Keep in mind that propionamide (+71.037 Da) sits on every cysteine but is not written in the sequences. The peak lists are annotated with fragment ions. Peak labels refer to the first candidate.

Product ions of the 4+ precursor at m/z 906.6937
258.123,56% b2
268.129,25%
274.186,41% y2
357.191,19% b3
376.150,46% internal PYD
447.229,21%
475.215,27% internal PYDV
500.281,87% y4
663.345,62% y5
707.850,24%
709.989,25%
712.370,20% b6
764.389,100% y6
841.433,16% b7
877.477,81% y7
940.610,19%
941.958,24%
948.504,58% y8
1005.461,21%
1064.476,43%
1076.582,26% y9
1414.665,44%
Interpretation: AWVNQLETQTGEASNLPYDVTTEQALTYPEVR (90%)
PTMs: none
Molecular formula: C159H243N41O56
Theoretical neutral mass: 3622.7427 Da
Matched intensity: 72%
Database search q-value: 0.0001
Protein match: IQ motif containing GTPase activating protein 2 (IQGAP2, A0AAA9TLU6)
Position in protein: 1014-1045
Precursor neutral mass: 3622.746 Da
Stretches of unproven order: A1-W2, N4-L6, T8-E23, P29-E30, V31-R32

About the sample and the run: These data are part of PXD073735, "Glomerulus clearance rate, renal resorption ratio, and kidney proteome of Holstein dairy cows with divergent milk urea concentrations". Sample origin: Bos taurus. Sample details: strain: German Holstein; material: kidney cortex and medulla; medium: total mixed ration, 15% crude protein. Proteins were cut into peptides with trypsin. Instrument | Q Exactive HF.